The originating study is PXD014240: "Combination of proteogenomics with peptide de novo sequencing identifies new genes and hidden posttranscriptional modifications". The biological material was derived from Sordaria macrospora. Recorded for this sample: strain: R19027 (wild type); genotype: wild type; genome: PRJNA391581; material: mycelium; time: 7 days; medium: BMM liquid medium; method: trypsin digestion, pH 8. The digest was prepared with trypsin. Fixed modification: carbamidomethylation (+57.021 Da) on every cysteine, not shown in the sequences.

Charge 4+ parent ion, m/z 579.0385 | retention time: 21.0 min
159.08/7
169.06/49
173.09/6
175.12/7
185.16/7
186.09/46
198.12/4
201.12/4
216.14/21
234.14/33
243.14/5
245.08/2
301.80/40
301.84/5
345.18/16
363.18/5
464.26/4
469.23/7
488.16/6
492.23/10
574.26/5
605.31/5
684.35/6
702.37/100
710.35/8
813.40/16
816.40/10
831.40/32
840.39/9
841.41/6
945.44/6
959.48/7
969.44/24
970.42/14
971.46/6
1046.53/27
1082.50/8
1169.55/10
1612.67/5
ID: GQGNGDRPATAELSKEPLEESK (prob. 0.90)
Molecular formula: C95H157N29O38
Mass error: +0.2 ppm
Explained intensity: 66%
Cleavages seen: 8 of 21
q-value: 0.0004
Species: Sordaria macrospora
Precursor neutral mass: 2312.125 Da
Fragment matches: 234.14 (y2), 363.18 (y3), 492.23 (y4), 605.31 (y5), 702.37 (y6), 831.40 (y7), 1046.53 (y9), 186.09 (b2), 216.14 (y2-H2O), 345.18 (y3-H2O), 173.09 (y3-H2O++), 684.35 (y6-H2O), 813.40 (y7-H2O), 169.06 (b2-NH3), 201.12 (int. LS), 243.14 (int. EL), 469.23 (int. EPLE)